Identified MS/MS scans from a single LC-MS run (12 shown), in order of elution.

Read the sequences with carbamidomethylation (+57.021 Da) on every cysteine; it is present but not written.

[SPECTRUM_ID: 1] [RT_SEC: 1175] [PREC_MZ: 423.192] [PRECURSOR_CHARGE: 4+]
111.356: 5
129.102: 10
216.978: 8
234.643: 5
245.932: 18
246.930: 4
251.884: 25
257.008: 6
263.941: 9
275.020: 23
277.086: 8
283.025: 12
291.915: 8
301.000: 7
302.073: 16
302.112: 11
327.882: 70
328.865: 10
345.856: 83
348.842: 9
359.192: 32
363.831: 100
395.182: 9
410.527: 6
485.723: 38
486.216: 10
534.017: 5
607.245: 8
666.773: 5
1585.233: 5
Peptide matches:
1) SDKM(+15.99)EIDEEEHRR 0.90
Calculated mass: 1688.7424 Da
Interpreted peaks:
* 234.643 = y3^2+
* 485.723 = y7^2+
* 607.245 = b5

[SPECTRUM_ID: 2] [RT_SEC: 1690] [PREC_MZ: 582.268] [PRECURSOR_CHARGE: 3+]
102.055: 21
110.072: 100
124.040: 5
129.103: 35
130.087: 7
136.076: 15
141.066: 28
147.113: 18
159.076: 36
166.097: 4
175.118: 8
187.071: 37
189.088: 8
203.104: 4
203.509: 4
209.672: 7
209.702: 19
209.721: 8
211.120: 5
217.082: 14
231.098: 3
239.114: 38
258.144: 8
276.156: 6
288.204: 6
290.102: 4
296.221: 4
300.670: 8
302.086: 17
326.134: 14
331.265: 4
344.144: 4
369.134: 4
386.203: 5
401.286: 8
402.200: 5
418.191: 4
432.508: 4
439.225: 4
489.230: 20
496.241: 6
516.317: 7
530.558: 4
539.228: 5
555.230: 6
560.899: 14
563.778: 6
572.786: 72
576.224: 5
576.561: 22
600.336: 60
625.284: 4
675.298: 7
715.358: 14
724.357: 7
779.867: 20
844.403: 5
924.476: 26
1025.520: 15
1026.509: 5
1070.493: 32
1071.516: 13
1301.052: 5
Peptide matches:
1) GESSDKAPEEDPVQEK 0.90
Calculated mass: 1743.7799 Da
Interpreted peaks:
* 102.055 = imm E
* 129.103 = y1-H2O
* 130.087 = y1-NH3
* 147.113 = y1
* 159.076 = a2
* 187.071 = b2
* 258.144 = y2-H2O
* 276.156 = y2
* 300.670 = y5^2+
* 386.203 = y3-H2O
* 402.200 = internal SDKA
* 418.191 = internal SSDK
* 600.336 = y5
* 675.298 = b7
* 715.358 = y6
* 779.867 = y14^2+
* 844.403 = y7
* 1070.493 = y9

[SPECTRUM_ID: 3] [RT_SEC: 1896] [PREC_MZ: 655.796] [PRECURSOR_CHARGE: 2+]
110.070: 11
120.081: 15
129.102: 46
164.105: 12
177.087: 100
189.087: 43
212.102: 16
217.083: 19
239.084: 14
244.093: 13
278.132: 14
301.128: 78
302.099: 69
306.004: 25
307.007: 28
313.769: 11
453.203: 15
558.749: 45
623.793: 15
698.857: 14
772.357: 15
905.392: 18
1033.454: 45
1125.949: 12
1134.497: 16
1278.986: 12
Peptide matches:
1) YHSLSTTDQTSA 0.90
Calculated mass: 1309.5786 Da
Interpreted peaks:
* 110.070 = imm H
* 177.087 = y2
* 189.087 = internal ST
* 244.093 = internal DQ
* 278.132 = y3
* 301.128 = b2
* 453.203 = b8^2+
* 558.749 = b10-H2O^2+
* 772.357 = b7-H2O
* 905.392 = b8
* 1033.454 = b9
* 1134.497 = b10

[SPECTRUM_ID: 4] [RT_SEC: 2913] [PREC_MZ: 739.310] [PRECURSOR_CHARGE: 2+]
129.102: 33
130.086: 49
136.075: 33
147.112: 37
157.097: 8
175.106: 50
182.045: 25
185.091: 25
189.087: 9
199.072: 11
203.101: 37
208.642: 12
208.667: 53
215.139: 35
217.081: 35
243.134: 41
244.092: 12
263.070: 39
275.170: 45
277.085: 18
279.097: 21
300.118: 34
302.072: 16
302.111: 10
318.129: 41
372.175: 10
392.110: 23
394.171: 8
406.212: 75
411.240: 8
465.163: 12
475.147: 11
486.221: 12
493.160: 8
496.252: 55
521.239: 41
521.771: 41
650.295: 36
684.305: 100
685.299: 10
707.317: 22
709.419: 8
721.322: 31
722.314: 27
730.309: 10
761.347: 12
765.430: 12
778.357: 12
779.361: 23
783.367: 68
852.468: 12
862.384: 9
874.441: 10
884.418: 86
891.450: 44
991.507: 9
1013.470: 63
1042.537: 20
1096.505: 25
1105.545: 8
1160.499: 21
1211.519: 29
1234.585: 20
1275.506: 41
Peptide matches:
1) TTDM(+15.99)ETVYDMGAK 0.99
Calculated mass: 1476.6112 Da
Interpreted peaks:
* 129.102 = y1-H2O
* 130.086 = y1-NH3
* 136.075 = imm Y
* 147.112 = y1
* 175.106 = a2
* 185.091 = b2-H2O
* 189.087 = internal TD-CO
* 199.072 = internal TD-H2O
* 203.101 = b2
* 217.081 = internal TD
* 263.070 = internal DM(+15.99)
* 275.170 = y3
* 277.085 = internal M(+15.99)E
* 279.097 = internal YD
* 300.118 = b3-H2O
* 318.129 = b3
* 392.110 = internal DM(+15.99)E
* 406.212 = y4
* 465.163 = b4
* 493.160 = internal TDM(+15.99)E
* 521.239 = y5
* 684.305 = y6
* 730.309 = precursor-H2O^2+
* 783.367 = y7
* 884.418 = y8
* 1013.470 = y9
* 1160.499 = y10
* 1211.519 = y11-CH4SO
* 1275.506 = y11
Probably mixed in: IEENVLQGSETEK/2 at m/z 738.37, with b2 243.134, b3 372.175, b4 486.221, y6 650.295, y7 778.357

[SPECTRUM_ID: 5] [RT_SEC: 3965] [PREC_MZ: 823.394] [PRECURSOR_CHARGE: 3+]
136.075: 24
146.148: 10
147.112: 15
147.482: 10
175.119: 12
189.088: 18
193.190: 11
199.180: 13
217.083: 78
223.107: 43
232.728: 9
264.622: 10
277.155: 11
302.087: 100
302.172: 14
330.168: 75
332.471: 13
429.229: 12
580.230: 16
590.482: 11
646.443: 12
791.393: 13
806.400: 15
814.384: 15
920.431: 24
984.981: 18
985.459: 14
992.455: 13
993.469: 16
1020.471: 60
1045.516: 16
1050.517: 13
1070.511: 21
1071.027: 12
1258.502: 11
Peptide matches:
1) SEIVAEGTDFSSSLPKTEEENAK 0.90
Calculated mass: 2467.1602 Da
Interpreted peaks:
* 147.112 = y1
* 189.088 = a2
* 217.083 = b2
* 302.172 = a3
* 330.168 = b3
* 429.229 = b4
* 920.431 = y17^2+
* 1020.471 = y19^2+
* 1045.516 = y9

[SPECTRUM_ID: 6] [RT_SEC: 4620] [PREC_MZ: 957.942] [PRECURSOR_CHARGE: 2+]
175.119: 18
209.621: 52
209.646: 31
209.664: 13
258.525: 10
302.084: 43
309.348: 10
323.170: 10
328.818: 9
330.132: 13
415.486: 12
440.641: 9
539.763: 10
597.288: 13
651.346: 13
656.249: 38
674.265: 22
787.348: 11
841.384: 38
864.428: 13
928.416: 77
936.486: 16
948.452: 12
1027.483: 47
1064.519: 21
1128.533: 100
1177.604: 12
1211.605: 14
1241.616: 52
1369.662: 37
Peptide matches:
1) EAEESGAITVSGSEM(+15.99)FVR 0.90
Calculated mass: 1913.8677 Da
Interpreted peaks:
* 175.119 = y1
* 330.132 = b3
* 656.249 = b7-H2O
* 674.265 = b7
* 787.348 = b8
* 841.384 = y7
* 928.416 = y8
* 1027.483 = y9
* 1128.533 = y10
* 1241.616 = y11
* 1369.662 = y13

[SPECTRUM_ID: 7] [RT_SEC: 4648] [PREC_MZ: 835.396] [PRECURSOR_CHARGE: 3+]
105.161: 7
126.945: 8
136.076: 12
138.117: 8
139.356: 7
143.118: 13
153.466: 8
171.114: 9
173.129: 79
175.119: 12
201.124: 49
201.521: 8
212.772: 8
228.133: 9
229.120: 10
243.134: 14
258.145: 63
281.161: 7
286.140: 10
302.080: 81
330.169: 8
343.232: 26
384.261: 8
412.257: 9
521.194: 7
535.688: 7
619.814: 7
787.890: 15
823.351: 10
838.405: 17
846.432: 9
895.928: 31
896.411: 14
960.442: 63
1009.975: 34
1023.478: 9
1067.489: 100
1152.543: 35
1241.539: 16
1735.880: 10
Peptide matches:
1) SLGIDVEDTGVSSYYSAGSEVGRR 0.90
Calculated mass: 2503.1827 Da
Interpreted peaks:
* 136.076 = imm Y
* 143.118 = internal LG-CO
* 171.114 = internal LG
* 173.129 = a2
* 175.119 = y1
* 201.124 = b2
* 229.120 = internal ID
* 258.145 = b3
* 286.140 = internal GID
* 787.890 = y15^2+
* 838.405 = y16^2+
* 895.928 = y17^2+
* 960.442 = y18^2+
* 1009.975 = y19^2+
* 1067.489 = y20^2+
* 1152.543 = y22^2+

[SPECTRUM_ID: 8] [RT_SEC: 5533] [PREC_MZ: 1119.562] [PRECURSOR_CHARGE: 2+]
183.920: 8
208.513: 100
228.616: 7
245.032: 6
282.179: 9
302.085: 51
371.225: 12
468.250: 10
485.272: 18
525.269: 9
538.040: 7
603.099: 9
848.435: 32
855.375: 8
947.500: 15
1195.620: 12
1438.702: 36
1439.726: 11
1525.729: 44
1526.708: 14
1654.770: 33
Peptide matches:
1) VTVANVESGGEFTVSSADDILK 0.90
Calculated mass: 2237.1063 Da
Interpreted peaks:
* 282.179 = b3-H2O
* 371.225 = b4
* 468.250 = b5-NH3
* 485.272 = b5
* 848.435 = y8
* 947.500 = y9
* 1195.620 = y11
* 1438.702 = y14
* 1525.729 = y15
* 1654.770 = y16

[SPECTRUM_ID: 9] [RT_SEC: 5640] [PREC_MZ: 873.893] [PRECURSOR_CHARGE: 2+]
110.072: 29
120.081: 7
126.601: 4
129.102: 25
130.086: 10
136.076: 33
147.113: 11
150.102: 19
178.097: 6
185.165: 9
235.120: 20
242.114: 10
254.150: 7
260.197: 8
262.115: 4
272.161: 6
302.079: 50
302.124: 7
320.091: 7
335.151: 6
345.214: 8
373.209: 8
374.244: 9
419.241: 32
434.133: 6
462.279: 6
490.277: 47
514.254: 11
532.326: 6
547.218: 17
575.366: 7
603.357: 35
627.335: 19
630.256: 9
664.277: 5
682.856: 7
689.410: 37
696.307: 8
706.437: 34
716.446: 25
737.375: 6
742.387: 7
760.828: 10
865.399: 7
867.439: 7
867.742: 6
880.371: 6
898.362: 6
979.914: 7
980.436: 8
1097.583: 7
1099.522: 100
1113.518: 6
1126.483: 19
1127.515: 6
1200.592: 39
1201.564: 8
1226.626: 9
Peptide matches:
1) DGM(+15.99)NLTPYEYIVCR 0.90
Calculated mass: 1745.7753 Da
Interpreted peaks:
* 136.076 = imm Y
* 302.079 = b3-H2O
* 320.091 = b3
* 335.151 = y2
* 434.133 = b4
* 547.218 = b5
* 630.256 = b6-H2O
* 1099.522 = y8

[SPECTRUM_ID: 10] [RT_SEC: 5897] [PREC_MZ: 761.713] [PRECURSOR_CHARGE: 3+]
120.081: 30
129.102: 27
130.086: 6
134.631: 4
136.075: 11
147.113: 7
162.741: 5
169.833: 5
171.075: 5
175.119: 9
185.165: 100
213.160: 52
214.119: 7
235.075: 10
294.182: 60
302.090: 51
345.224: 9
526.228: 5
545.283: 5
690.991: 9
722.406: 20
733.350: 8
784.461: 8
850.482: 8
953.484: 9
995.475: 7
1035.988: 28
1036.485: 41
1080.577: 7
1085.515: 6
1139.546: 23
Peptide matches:
1) IVMDEEKDKDMVQSLLDFK 0.90
Calculated mass: 2282.1174 Da
Interpreted peaks:
* 120.081 = imm F
* 129.102 = y1-H2O
* 130.086 = y1-NH3
* 147.113 = y1
* 185.165 = a2
* 213.160 = b2
* 294.182 = y2
* 690.991 = y17^3+
* 722.406 = y6
* 850.482 = y7
* 995.475 = b17^2+
* 1035.988 = y17^2+
* 1036.485 = y17^2+ isotope
* 1080.577 = y9
* 1085.515 = y18^2+

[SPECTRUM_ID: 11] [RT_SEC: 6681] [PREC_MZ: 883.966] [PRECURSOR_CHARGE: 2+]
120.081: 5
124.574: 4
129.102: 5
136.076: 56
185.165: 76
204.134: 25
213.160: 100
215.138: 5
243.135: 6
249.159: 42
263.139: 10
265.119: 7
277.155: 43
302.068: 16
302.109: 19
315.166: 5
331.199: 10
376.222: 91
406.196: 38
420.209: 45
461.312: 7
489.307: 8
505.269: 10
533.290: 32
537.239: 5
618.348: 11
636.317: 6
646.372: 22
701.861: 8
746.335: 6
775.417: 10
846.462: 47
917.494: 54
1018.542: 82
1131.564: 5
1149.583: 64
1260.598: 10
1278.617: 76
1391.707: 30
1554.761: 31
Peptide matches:
1) IVYLEMTAAEILSEGK 0.99
Calculated mass: 1765.9172 Da
Interpreted peaks:
* 129.102 = y1-H2O
* 136.076 = imm Y
* 185.165 = a2
* 204.134 = y2
* 213.160 = b2
* 215.138 = internal LE-CO
* 243.135 = internal LE
* 249.159 = internal YL-CO
* 263.139 = internal VY
* 277.155 = internal YL
* 315.166 = y3-H2O
* 376.222 = b3
* 406.196 = internal YLE
* 420.209 = y4
* 461.312 = a4
* 489.307 = b4
* 505.269 = internal VYLE
* 533.290 = y5
* 537.239 = internal YLEM
* 618.348 = b5
* 646.372 = y6
* 775.417 = y7
* 846.462 = y8
* 917.494 = y9
* 1018.542 = y10
* 1131.564 = y11-H2O
* 1149.583 = y11
* 1278.617 = y12
* 1391.707 = y13
* 1554.761 = y14

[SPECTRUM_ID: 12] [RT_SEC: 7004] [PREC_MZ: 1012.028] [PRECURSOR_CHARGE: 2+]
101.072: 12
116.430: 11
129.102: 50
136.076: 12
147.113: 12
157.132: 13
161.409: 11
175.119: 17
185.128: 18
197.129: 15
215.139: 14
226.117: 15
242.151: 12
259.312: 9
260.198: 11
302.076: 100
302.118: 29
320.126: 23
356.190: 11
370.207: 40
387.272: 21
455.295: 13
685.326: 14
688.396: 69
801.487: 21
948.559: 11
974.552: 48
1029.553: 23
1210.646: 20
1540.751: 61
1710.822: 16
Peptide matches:
1) ALQGLSNEDFFLSVDLVR 0.98
Calculated mass: 2022.0422 Da
Interpreted peaks:
* 101.072 = imm Q
* 157.132 = a2
* 175.119 = y1
* 185.128 = b2
* 370.207 = b4
* 387.272 = y3
* 688.396 = y6
* 801.487 = y7
* 948.559 = y8
* 1210.646 = y10
* 1540.751 = y13

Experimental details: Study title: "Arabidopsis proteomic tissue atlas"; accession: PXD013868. This one is from Arabidopsis thaliana. Tissues homogenized, trypsin digested; full proteome fractionated by hydrophilic strong anion exchange (24 fractions), phosphopeptides IMAC-enriched and basic RP fractionated; native SEC (Superose 6, 80 fractions); DDA on Q Exactive HF. Sample conditions: strain: Columbia-0; genotype: wild type. Digestion: trypsin. Data were collected with HCD fragmentation on Q Exactive HF.